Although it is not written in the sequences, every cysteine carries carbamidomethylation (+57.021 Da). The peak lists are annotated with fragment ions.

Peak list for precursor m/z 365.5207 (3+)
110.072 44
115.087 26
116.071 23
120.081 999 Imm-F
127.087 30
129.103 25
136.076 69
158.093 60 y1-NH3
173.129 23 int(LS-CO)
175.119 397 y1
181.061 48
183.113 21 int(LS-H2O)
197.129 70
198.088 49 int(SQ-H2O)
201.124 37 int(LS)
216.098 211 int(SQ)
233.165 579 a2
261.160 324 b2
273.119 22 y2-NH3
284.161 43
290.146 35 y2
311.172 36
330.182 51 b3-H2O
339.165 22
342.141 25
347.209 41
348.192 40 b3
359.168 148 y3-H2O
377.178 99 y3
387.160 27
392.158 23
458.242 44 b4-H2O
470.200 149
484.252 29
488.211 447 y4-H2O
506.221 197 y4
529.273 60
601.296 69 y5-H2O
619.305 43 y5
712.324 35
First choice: FLSQIESDR [0.99]
Calculated mass: 1093.5404 Da; Precursor error: -0.1 ppm; Explained intensity: 83%; Cleavages seen: 7 of 8; Observed mass: 1093.540 Da

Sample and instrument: The sample under study is from Homo sapiens. The proteins underwent trypsin digestion. Tandem mass spectra were obtained by HCD.